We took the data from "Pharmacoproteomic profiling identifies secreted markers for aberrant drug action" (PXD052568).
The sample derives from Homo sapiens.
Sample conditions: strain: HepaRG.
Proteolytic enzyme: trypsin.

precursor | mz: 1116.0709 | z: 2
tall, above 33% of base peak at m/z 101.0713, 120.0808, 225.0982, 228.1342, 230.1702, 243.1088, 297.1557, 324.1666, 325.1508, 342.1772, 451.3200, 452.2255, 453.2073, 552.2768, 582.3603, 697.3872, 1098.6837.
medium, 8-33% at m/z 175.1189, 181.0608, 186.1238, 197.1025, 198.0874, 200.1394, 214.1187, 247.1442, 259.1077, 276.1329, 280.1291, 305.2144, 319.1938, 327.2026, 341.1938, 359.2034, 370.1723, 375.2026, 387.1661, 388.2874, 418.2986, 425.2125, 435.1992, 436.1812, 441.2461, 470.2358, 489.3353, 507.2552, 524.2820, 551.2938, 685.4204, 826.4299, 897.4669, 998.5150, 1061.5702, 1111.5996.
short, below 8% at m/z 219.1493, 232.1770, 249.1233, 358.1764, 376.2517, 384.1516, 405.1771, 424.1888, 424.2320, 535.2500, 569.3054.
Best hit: QNVQVFEFQLTAEDMK[TMTpro]
Estimated confidence: almost certain, 99%
PTMs: a TMTpro tag on K16
Calculated monoisotopic mass: 2230.1265 Da
Mass error: +0.4 ppm
Cleavages seen: 11 of 15
Observed mass: 2230.127 Da
Order not fixed by the main ion series: Q1-N2, F6-Q9
Annotation:
b3-NH3 325.1508
b3 342.1772
y1 451.3200
b2 243.1088
y2 582.3603
int(VQ) 228.1342
b4-NH3 453.2073
b2-H2O 225.0982
b4-H2O 452.2255
b5-NH3 552.2768
a1 101.0713
F immonium 120.0808
b3-H2O 324.1666
y3 697.3872
y5 897.4669
y6 998.5150
whole tag 305.2144
y4 826.4299
int(FQ) 276.1329
b4 470.2358
int(VQ-CO) 200.1394
y7 1111.5996
b5-H2O 551.2938
int(NV) 214.1187
int(VF) 247.1442
int(EFQ-H2O) 387.1661
int(VQV) 327.2026
int(QVF) 375.2026
int(NV-CO) 186.1238
int(NVQV) 441.2461
int(EFQ) 405.1771
int(VF-CO) 219.1493
int(FEF) 424.1888
b5 569.3054